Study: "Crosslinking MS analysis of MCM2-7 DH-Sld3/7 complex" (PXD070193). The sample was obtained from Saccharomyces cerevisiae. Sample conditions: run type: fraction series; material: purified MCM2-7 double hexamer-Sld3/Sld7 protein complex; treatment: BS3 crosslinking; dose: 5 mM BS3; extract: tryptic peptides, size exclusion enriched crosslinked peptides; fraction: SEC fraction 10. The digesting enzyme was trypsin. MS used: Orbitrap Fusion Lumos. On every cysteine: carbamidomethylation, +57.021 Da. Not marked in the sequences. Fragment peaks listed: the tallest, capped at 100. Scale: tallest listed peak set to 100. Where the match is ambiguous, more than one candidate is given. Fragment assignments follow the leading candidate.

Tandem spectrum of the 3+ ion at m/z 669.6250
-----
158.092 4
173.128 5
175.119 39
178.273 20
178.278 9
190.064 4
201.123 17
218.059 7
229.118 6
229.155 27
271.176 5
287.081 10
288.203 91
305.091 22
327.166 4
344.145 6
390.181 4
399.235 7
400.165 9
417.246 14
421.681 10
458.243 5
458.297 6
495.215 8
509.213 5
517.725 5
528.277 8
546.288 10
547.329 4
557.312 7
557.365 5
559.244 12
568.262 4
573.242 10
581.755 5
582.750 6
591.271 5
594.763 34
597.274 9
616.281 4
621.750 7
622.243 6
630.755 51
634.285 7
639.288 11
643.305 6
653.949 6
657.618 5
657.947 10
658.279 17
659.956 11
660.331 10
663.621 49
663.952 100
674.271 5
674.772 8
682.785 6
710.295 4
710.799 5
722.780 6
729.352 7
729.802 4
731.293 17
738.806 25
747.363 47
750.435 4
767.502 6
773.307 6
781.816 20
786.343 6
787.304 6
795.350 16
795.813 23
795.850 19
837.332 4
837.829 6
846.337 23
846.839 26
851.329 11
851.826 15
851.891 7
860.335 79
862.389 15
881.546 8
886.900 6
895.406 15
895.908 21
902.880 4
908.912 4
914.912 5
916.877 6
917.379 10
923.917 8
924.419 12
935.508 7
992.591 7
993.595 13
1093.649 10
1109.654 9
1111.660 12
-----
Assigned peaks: 158.092 y1-17, 173.128 internal-SI-28, 175.119 y1, 190.064 a2, 201.123 internal-SI, 218.059 b2, 271.176 y2-17, 287.081 b3-18, 288.203 y2, 305.091 b3, 399.235 y3-18, 400.165 b4-18, 417.246 y3, 528.277 y4-18, 546.288 y4, 568.262 y14^3, 597.274 y15^3, 616.281 y16^3, 643.305 y5-17, 660.331 y5, 663.621 precursor-18^3, 663.952 precursor-17^3, 710.295 y11^2, 710.799 y11^2 M+1, 729.352 y6-18, 729.802 y12-18^2, 738.806 y12^2, 747.363 y6, 786.343 y13-18^2, 795.350 y13^2, 795.850 y13^2 M+1, 851.891 y14^2, 886.900 y15-17^2, 895.406 y15^2, 895.908 y15^2 M+1, 914.912 y16-18^2, 923.917 y16^2, 924.419 y16^2 M+1
Interpretation: CGSILGPFFQDSNEEIR plus a calcium ion in place of two protons (+37.947 Da), site not determined
Assignment confidence: 0.90
Measured neutral mass: 2005.853 Da